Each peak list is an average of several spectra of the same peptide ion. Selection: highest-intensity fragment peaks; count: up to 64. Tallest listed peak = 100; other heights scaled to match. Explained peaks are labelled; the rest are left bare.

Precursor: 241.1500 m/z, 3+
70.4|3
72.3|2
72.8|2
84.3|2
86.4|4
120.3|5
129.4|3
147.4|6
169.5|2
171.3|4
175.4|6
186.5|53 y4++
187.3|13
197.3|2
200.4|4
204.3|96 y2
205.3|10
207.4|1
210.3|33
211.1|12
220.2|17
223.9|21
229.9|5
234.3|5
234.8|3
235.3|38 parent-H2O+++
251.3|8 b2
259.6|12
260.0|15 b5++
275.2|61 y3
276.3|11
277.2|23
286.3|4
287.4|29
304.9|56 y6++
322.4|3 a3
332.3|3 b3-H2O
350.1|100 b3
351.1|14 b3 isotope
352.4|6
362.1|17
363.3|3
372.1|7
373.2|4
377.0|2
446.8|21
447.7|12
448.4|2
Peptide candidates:
  IHVPAGK: 99%
Mods: none | Explained intensity: 59% | Bond coverage: 5 of 6 | Protein: Fumarate reductase subunit D (frdD, P0A8Q3) | Organism: Escherichia coli | Residues whose order the peaks leave open: G6-K7

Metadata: In terms of species, the sample is from Escherichia coli. Peptide fragmentation: CID. Fragment masses are of low resolution, good to about 0.5 m/z.